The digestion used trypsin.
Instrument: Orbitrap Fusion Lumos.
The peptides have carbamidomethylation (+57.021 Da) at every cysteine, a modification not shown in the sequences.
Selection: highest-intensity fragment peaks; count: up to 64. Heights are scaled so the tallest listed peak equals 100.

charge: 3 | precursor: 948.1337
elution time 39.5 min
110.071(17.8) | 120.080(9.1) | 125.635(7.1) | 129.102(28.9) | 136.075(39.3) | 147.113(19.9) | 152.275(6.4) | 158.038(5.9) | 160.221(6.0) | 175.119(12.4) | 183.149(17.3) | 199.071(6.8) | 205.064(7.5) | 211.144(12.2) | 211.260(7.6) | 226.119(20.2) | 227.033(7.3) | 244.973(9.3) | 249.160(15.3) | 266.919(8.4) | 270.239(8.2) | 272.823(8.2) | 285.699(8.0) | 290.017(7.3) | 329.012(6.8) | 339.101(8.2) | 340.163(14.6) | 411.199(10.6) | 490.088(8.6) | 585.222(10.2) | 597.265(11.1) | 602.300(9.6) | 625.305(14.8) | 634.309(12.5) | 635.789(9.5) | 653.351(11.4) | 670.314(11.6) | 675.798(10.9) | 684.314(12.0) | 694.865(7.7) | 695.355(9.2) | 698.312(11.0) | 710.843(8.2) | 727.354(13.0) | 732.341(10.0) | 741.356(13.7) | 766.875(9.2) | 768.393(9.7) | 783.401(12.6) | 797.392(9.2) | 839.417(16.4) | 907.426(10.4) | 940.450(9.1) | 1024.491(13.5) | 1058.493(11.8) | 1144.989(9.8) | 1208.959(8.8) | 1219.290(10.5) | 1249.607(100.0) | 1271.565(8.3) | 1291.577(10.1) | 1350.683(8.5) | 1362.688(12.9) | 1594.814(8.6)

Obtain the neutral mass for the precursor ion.
2841.379 Da; that is (m/z − 1.00728) times 3.

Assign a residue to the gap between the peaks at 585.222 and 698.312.
For a gap of 113.090, the match is leucine or isoleucine (L/I), with residue mass 113.084.

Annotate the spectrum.
y(11) = 1249.607 | Imm-Y = 136.075 | y(1)-H2O = 129.102 | internal PQ = 226.119 | y(1) = 147.113 | Imm-H = 110.071 | internal PL-CO = 183.149 | y(7) = 839.417 | y(11) 2+ = 625.305 | internal PQN = 340.163 | y(9) = 1024.491 | y(12) = 1362.688 | b(6)-CH4SO = 634.309 | internal PL = 211.144 | b(12) 2+ = 684.314 | a(6) = 670.314 | y(5) = 653.351 | internal PQNAAD = 597.265 | b(6) = 698.312 | b(12)-NH3 2+ = 675.798 | y(7)-H2O 2+ = 411.199 | b(5) = 585.222 | b(13)-NH3 2+ = 732.341 | b(11) 2+ = 635.789 | b(14) 2+ = 797.392 | b(2) = 205.064

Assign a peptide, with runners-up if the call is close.
GM(+15.99)WGHLTDKNNPLLPQNAADTELYK (99%)

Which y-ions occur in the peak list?
y1, y5, y7, y9, y11 and y12.

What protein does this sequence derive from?
Carboxypeptidase-like regulatory domain-containing protein (PIOMA14_II_0683, A0A0S3UP14), residues 779 to 803 (other genes whose proteins hold it: 12).

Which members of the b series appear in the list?
b2, b5, b6, b11, b12 and b14.

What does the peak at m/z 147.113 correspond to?
Peak m/z 147.113 -> y(1): the last residue (K), charge 1+.